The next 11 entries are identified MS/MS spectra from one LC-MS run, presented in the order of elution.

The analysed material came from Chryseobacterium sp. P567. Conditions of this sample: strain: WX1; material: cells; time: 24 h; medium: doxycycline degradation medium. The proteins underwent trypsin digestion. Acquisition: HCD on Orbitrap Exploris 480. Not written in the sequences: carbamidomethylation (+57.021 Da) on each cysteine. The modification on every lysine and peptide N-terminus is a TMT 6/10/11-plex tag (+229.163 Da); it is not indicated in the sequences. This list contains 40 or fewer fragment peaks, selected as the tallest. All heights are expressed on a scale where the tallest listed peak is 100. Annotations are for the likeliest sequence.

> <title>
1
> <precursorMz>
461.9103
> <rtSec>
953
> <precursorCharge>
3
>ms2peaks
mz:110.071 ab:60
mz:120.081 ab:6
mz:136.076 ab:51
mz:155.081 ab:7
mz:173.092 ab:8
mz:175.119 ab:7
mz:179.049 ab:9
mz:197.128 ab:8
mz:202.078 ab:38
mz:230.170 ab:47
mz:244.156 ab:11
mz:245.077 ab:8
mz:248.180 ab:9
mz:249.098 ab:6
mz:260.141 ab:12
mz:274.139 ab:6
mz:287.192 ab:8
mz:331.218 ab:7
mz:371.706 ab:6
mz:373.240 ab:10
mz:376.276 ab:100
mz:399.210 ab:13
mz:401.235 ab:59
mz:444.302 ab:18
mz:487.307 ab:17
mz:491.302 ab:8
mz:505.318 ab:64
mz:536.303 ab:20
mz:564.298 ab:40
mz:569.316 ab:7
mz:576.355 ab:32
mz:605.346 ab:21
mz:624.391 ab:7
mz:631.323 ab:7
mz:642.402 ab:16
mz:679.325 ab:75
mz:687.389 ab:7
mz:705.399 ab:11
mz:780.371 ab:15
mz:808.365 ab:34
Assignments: y1 +K at 376.276, y2 +E at 505.318, y3 +A at 576.355, y4 +E at 705.399, b1 +G at 287.192, b2 +N at 401.235, b3 +Y at 564.298, b4 +D at 679.325, b5 +E at 808.365, y2-H2O at 487.307, y2-H2O^2 at 244.156, y4-H2O at 687.389, a2 at 373.240, a3 at 536.303, a5 at 780.371, internal-DE at 245.077, immonium Y at 136.076, intact tag at 230.170
Candidate peptides: {"GNYDEAEK": "almost certain"}

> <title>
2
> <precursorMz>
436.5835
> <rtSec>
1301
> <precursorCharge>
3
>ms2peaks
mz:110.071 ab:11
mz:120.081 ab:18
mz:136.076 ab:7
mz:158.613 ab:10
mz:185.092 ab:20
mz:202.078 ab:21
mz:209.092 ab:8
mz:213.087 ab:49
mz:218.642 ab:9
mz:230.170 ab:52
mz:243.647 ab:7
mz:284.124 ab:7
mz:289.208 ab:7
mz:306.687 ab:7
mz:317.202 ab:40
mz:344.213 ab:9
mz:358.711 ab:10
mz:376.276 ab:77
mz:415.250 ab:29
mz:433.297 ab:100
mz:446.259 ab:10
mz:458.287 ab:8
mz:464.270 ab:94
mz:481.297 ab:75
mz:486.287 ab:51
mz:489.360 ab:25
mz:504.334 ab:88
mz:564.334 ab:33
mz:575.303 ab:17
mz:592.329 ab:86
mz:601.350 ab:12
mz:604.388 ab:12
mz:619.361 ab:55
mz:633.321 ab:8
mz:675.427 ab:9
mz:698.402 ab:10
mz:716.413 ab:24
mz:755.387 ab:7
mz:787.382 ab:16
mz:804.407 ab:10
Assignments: y1 +K at 376.276, y2 +I at 489.360, y3 +D at 604.388, y4 +A at 675.427, b1 +N at 344.213, b2 +A at 415.250, b3 +A at 486.287, b4 +M[Oxidation] at 633.321, b6-CH4SO at 755.387, intact tag at 230.170
Candidate peptides: {"NAAM[Oxidation]ADIK": "almost certain"}

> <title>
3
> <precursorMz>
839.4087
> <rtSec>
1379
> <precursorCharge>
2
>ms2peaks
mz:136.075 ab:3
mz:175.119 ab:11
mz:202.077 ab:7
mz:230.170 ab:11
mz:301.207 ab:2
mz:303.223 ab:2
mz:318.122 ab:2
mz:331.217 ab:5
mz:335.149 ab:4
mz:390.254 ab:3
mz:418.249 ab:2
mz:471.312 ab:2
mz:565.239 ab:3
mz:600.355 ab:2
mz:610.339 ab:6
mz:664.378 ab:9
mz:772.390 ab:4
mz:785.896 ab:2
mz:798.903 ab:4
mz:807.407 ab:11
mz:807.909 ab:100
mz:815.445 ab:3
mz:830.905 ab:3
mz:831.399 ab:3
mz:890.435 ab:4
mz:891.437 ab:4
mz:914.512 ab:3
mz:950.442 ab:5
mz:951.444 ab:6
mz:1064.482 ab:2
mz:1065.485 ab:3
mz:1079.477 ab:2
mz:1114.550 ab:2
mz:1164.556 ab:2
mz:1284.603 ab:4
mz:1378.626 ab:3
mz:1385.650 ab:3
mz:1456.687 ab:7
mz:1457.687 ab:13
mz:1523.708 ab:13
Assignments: y1 +R at 175.119, y5 at 664.378, b1 +T at 331.217, b2 +S at 418.249, b7-CH4SO at 950.442, b8-CH4SO at 1064.482, a1 at 303.223, a2 at 390.254, precursor-CH4SO^2 at 807.407, precursor-NH3^2 at 830.905, immonium Y at 136.075, intact tag at 230.170, precursor-NH3^2 M+1 at 831.399, b7-CH4SO M+1 at 951.444, b8-CH4SO M+1 at 1065.485
Candidate peptides: {"TSM[Oxidation]YNGDNVYLR": "highly likely"}

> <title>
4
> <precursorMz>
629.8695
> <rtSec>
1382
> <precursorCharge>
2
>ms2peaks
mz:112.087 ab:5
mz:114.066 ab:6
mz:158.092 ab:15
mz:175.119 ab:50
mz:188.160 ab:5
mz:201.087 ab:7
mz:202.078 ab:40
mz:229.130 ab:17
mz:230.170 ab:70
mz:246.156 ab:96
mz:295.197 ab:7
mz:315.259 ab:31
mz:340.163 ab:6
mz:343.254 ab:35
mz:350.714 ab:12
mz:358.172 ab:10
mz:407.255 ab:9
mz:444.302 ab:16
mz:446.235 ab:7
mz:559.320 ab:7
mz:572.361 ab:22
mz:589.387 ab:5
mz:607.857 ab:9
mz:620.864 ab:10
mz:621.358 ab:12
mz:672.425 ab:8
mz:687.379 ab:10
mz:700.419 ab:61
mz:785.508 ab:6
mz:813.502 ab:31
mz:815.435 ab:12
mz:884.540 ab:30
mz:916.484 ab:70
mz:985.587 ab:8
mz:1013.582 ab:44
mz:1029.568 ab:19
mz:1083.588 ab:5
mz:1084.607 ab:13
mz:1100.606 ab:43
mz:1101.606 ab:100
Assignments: y1 +R at 175.119, y2 +A at 246.156, y4 +AE at 446.235, y5 +I at 559.320, y6 +Q at 687.379, y7 +Q at 815.435, y8 +T at 916.484, b1 +I at 343.254, b2 +T at 444.302, b3 +Q at 572.361, b4 +Q at 700.419, b5 +I at 813.502, b6 +A at 884.540, b7 +E at 1013.582, y1-NH3 at 158.092, y2-NH3 at 229.130, y3-NH3 at 358.172, a1 at 315.259, a4 at 672.425, a5 at 785.508, a7 at 985.587, precursor-H2O^2 at 620.864, precursor-NH3^2 at 621.358, internal-AE at 201.087, immonium R-NH3 at 112.087, intact tag at 230.170
Candidate peptides: {"ITQQIAEAR": "almost certain"}

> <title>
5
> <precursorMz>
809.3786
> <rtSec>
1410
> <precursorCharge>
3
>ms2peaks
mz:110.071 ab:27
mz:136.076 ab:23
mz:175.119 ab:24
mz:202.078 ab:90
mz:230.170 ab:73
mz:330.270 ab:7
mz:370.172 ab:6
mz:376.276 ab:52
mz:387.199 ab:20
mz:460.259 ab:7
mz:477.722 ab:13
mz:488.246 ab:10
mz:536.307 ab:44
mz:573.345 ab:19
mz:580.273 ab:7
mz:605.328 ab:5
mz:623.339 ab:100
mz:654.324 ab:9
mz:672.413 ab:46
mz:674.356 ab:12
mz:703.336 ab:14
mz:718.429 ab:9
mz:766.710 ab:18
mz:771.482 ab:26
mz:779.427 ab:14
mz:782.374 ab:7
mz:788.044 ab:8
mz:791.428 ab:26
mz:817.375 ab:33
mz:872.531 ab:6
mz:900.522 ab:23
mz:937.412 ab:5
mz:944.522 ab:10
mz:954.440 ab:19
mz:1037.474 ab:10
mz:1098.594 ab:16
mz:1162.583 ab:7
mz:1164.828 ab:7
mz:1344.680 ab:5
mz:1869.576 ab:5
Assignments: y1 +R at 175.119, y3 +PD at 387.199, y4 +T at 488.246, y6 +NT at 703.336, y7 +N at 817.375, y8 +H at 954.440, y8^2 at 477.722, b2 +TE at 460.259, b3 +I at 573.345, b4 +V at 672.413, b5 +V at 771.482, b6 +E at 900.522, b8 +M[Oxidation]D at 1162.583, y3-NH3 at 370.172, y8-NH3 at 937.412, y9-CH4SO at 1037.474, b8-CH4SO at 1098.594, a6 at 872.531, precursor-CH4SO^3 at 788.044, immonium H at 110.071, immonium Y at 136.076, intact tag at 230.170
Candidate peptides: {"TEIVVEM[Oxidation]DYM[Oxidation]HNNTTPDR": "almost certain"}

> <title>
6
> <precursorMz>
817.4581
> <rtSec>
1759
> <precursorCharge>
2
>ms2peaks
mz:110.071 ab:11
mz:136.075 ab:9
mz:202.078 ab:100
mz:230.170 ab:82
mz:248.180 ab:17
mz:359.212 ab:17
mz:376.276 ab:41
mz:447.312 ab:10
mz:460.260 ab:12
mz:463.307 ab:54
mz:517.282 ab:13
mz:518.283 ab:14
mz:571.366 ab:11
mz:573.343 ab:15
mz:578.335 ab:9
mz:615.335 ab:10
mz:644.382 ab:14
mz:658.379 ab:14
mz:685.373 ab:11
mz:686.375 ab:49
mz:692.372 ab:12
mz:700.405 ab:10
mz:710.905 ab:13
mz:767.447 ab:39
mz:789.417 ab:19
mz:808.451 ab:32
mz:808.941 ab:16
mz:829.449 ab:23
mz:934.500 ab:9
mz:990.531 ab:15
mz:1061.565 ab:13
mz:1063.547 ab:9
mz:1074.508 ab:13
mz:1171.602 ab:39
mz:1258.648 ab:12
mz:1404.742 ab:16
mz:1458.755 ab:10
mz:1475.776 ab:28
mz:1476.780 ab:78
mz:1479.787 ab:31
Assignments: y1 +K at 376.276, y2 +A at 447.312, y7 at 990.531, y8 +A at 1061.565, b1 +E at 359.212, b2 +T at 460.260, b3 +L at 573.343, b4 +A at 644.382, b8 at 1074.508, precursor-H2O^2 at 808.451, precursor-NH3^2 at 808.941, intact tag at 230.170
Candidate peptides: {"ETLAGDEELAK": "almost certain"}

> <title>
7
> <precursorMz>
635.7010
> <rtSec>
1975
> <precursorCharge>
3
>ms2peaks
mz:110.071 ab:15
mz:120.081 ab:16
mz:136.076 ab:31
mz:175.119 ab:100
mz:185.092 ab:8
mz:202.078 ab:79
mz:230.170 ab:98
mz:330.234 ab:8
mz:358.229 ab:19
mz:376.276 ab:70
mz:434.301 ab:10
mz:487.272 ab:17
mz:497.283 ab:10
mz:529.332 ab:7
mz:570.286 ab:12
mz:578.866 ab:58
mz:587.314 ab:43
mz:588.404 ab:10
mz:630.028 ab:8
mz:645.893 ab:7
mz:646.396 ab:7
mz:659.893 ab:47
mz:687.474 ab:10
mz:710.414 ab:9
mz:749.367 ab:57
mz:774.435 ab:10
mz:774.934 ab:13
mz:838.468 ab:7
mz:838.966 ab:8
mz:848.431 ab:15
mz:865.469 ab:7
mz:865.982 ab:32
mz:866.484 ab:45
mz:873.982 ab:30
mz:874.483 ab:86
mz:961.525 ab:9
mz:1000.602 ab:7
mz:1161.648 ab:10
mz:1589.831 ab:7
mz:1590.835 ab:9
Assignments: y1 +R at 175.119, y5 at 587.314, y7^2 +LK at 529.332, y8^2 +V at 578.866, y11^2 +EFD at 774.435, b1 +Q at 358.229, b2 +E at 487.272, b4 +FD at 749.367, b5 +V at 848.431, b6 +L at 961.525, b7^2 +K at 659.893, b11^2 at 865.982, y5-NH3 at 570.286, a1 at 330.234, precursor-NH3^3 at 630.028, internal-PS at 185.092, immonium F at 120.081, intact tag at 230.170, y11^2 M+1 at 774.934, b11^2 M+1 at 866.484
Candidate peptides: {"QEFDVLKPSIDR": "almost certain"}

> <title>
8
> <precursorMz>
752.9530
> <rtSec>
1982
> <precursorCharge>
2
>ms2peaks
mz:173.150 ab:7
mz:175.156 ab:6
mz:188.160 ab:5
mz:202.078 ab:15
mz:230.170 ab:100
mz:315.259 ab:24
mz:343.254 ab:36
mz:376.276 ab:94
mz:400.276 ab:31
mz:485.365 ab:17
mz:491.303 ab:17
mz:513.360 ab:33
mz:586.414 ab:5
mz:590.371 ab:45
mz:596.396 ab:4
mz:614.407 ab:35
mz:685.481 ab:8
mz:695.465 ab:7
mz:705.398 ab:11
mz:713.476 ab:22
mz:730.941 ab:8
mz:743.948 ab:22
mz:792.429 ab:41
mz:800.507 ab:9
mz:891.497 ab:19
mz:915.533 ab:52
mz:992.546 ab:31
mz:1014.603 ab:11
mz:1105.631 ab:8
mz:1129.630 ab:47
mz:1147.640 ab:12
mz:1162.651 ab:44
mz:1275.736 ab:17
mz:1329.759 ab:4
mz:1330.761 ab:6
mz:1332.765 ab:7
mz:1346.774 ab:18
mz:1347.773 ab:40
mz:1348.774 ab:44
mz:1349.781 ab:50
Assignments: y1 +K at 376.276, y2 +D at 491.303, y3 +V at 590.371, y4 +D at 705.398, y5 +S at 792.429, y6 +V at 891.497, y7 +T at 992.546, y8 +L at 1105.631, y9 +G at 1162.651, b1 +L at 343.254, b2 +G at 400.276, b3 +L at 513.360, b4 +T at 614.407, b5 +V at 713.476, b6 +S at 800.507, b7 +D at 915.533, b8 +V at 1014.603, b9 +D at 1129.630, b4-H2O at 596.396, b5-H2O at 695.465, a1 at 315.259, a3 at 485.365, a4 at 586.414, a5 at 685.481, precursor-H2O^2 at 743.948, intact tag at 230.170
Candidate peptides: {"LGLTVSDVDK": "almost certain"}

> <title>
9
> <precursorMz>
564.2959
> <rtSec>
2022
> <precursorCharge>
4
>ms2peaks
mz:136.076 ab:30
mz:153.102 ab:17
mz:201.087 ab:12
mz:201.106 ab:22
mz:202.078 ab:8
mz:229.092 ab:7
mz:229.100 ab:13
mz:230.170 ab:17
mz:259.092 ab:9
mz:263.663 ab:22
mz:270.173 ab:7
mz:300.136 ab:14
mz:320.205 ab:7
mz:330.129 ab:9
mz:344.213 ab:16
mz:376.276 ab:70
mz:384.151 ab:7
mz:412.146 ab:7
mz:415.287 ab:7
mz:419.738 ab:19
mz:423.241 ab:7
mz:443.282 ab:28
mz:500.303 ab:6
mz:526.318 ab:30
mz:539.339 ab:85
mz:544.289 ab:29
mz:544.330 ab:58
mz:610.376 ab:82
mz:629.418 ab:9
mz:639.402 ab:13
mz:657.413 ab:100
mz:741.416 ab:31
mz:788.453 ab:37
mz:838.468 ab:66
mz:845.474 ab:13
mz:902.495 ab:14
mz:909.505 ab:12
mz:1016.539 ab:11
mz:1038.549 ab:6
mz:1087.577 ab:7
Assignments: y1 +K at 376.276, y2 +Y at 539.339, y2^2 at 270.173, y3 +A at 610.376, y4 +M at 741.416, y5 +P at 838.468, y5^2 at 419.738, y6 +A at 909.505, y7 +E at 1038.549, b1 +N at 344.213, b2 +V at 443.282, b3 +T at 544.330, b4 +L at 657.413, b5 +M at 788.453, b6 +G at 845.474, b7 +G at 902.495, b8 +N at 1016.539, b9 +A at 1087.577, b3-H2O at 526.318, b4-H2O at 639.402, a2 at 415.287, a4 at 629.418, internal-AE at 201.087, internal-PM-CO at 201.106, internal-GGN at 229.092, internal-PM at 229.100, internal-EE at 259.092, internal-APM at 300.136, internal-AEE at 330.129, immonium Y at 136.076, intact tag at 230.170
Candidate peptides: {"NVTLMGGNAEEAPMAYK": "almost certain"}

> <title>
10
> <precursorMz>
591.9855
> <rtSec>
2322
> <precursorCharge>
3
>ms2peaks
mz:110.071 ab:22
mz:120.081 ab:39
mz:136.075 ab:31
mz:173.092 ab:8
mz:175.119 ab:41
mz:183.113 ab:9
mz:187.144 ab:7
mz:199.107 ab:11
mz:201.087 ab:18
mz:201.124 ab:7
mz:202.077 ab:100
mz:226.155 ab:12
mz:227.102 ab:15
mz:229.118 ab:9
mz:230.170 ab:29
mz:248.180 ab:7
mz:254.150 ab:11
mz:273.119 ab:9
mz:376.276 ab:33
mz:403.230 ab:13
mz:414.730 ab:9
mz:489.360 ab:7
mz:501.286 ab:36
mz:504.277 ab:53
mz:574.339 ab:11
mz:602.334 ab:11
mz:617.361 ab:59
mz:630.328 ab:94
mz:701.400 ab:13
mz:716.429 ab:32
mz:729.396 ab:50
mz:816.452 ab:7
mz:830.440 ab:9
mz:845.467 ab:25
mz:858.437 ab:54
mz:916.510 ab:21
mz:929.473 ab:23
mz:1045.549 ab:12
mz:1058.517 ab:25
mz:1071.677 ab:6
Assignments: y1 +R at 175.119, y3 +LD at 403.230, y4 +T at 504.277, y5 +L at 617.361, y6 +V at 716.429, y7 +E at 845.467, y8 +A at 916.510, y9 +E at 1045.549, b3 +VGD at 501.286, b4 +E at 630.328, b5 +V at 729.396, b6 +E at 858.437, b7 +A at 929.473, b8 +E at 1058.517, y2-NH3 at 273.119, y7-NH3^2 at 414.730, a4 at 602.334, a5 at 701.400, a6 at 830.440, internal-EA-CO at 173.092, internal-EA at 201.087, internal-EV-CO at 201.124, internal-EV at 229.118, intact tag at 230.170
Candidate peptides: {"VGDEVEAEVLTLDR": "almost certain"}

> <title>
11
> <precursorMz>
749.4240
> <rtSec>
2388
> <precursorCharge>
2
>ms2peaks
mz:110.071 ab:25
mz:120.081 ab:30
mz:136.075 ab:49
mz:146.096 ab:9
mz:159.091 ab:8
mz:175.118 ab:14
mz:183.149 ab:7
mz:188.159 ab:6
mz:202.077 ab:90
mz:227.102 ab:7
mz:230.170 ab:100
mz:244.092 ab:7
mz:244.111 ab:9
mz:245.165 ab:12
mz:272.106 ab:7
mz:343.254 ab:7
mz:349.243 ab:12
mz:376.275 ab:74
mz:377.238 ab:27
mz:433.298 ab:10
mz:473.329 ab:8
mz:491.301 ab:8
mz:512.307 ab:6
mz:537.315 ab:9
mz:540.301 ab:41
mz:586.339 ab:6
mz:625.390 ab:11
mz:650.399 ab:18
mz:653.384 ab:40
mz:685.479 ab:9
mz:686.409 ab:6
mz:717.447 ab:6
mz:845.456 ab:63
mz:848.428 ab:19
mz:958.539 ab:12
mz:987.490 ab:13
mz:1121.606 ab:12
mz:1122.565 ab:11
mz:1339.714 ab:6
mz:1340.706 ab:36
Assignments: y1 +K at 376.275, y2 +D at 491.301, y5 +PEQ at 845.456, y6 +L at 958.539, y7 +Y at 1121.606, b1 +F at 377.238, b2 +Y at 540.301, b3 +L at 653.384, b7 at 1122.565, a1 at 349.243, a2 at 512.307, a3 at 625.390, internal-PE at 227.102, internal-QD at 244.092, immonium F at 120.081, immonium Y at 136.075, intact tag at 230.170
Candidate peptides: {"FYLPEQDK": "highly likely"}